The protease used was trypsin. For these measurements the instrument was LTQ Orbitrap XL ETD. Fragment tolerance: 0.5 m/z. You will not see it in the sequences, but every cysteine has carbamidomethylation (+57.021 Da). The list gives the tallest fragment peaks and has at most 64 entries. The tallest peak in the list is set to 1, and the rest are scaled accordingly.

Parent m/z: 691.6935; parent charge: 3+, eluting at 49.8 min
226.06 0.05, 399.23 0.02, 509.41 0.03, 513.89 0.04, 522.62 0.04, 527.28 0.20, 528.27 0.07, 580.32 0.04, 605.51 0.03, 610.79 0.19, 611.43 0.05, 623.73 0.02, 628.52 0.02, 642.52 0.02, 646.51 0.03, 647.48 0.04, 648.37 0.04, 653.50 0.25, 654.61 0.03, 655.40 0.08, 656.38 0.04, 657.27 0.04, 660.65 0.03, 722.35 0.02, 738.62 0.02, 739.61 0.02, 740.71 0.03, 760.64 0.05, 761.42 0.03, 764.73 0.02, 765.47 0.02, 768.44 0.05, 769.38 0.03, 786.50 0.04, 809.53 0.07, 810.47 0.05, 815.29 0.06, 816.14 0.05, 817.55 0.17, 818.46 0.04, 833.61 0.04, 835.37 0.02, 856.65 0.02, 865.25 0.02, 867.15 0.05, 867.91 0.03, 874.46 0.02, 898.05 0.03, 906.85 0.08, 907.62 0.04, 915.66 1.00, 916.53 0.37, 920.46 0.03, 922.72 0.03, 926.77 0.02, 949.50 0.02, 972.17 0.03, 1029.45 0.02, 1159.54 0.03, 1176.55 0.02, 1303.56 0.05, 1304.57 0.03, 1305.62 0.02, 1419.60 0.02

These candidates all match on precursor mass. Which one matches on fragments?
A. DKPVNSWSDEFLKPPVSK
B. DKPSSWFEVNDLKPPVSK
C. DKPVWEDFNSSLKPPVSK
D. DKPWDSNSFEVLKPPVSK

It's A: DKPVNSWSDEFLKPPVSK.

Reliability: 99%
Annotation: 915.66 [y8 or y16²⁺], 653.50 [b11²⁺ or y17³⁺], 527.28 [y5], 610.79 [y16³⁺], 817.55 [y14²⁺], 655.40 [y6], 528.27 [y5 M+1], 760.64 [y13²⁺], 867.15 [y15²⁺], 226.06 [b2-H2O], 768.44 [y7], 656.38 [y6 M+1], 1159.54 [y10], 769.38 [y7 M+1], 920.46 [b16²⁺], 1029.45 [b9], 623.73 [y11²⁺]